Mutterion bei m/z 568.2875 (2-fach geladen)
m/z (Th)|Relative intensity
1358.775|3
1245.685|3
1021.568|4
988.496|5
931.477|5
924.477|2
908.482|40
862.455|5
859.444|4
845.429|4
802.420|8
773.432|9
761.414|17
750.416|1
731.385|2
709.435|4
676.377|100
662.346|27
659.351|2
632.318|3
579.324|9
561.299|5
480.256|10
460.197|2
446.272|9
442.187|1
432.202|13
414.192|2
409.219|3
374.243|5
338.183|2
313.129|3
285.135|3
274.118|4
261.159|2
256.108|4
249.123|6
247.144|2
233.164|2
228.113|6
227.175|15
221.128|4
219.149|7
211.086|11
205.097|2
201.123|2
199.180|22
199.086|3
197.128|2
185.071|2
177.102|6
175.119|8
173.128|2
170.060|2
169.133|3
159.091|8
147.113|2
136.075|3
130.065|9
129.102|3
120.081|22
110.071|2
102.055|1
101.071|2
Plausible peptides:
* GFS(-h2o)WPVAAYR | very likely
Mods: dehydration on S3; Molecular formula: C56H74N14O12; Monoisotopic mass: 1134.5611 Da; Precursor error: -0.5 ppm; Cleavages seen: 8 of 9; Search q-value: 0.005; Neutral mass: 1134.560 Da
Peak labels:
m/z 175.12: y1
m/z 338.18: y2
m/z 409.22: y3
m/z 480.26: y4
m/z 579.32: y5
m/z 676.38: y6
m/z 862.46: y7
m/z 931.48: y8
m/z 205.10: b2
m/z 274.12: b3
m/z 460.20: b4
m/z 659.35: y6-NH3
m/z 845.43: y7-NH3
m/z 256.11: b3-H2O
m/z 442.19: b4-H2O
m/z 177.10: a2
m/z 432.20: a4
m/z 169.13: internal PV-CO
m/z 197.13: internal PV
m/z 120.08: imm(F)
m/z 136.08: imm(Y)
m/z 159.09: imm(W)

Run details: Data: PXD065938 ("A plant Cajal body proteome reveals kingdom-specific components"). The sample was sourced from Nicotiana benthamiana. Sample details: material: leaf nuclear fractions and isolated Cajal bodies; extract: fluorescence-activated sorted nuclei and particles, crosslink reversed; method: label-free, Orbitrap Exploris 480, top20 HCD; pooled peak list. Cleavage enzyme: trypsin. Multiply charged fragments may be listed at their singly charged m/z, since the data were charge-deconvoluted.